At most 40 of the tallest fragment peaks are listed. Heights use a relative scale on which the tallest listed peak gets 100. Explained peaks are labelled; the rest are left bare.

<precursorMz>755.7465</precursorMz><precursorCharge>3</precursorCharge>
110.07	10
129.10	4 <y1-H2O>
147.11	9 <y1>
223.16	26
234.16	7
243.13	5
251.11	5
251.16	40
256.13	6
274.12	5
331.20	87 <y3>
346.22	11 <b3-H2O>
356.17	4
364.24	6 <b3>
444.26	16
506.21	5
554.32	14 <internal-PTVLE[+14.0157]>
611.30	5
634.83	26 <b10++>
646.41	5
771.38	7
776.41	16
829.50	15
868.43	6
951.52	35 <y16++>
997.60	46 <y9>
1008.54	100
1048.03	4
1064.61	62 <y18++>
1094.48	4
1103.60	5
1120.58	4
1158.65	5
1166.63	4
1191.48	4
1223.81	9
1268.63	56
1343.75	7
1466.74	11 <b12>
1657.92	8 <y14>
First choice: HLLDEYDRLLPTVLE[+14.0157]IPSK
How sure: 35%
Competing matches: anything else, probability 65%

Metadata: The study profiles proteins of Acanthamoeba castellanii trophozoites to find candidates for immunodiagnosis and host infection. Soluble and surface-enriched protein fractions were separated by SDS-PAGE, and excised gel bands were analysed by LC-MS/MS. Recorded for this sample: organism: Acanthamoeba castellanii; material: trophozoite cells; method: SDS-PAGE gel bands, nanoESI LC-MS/MS. The digestion used trypsin.